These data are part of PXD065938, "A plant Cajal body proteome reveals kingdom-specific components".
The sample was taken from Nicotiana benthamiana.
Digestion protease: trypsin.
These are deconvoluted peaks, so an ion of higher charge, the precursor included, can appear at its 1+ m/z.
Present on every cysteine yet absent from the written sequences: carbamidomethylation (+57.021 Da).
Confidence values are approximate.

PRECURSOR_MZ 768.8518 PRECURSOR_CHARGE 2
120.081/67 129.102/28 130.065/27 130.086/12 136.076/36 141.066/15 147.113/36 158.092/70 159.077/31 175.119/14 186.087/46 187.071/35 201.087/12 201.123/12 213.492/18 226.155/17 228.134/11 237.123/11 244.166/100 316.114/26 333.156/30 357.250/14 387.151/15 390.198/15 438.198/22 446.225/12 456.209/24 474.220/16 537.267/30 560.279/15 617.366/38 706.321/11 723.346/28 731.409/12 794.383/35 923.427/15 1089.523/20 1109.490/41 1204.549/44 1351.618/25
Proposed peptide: NAFDDDQNPYLPK (high, 99%)
PTMs: none
Elemental formula: C68H97N17O24
Calculated mass: 1535.6892 Da
Matched intensity: 55%
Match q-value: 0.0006
Neutral mass: 1535.689 Da
Assigned peaks: 147.113 y_1, 244.166 y_2, 357.250 y_3, 617.366 y_5, 731.409 y_6, 1089.523 y_9, 1204.549 y_10, 1351.618 y_11, 186.087 b_2, 333.156 b_3, 129.102 y_1-H2O, 130.086 y_1-NH3, 226.155 y_2-H2O, 158.092 a_2, 120.081 F immonium, 136.076 Y immonium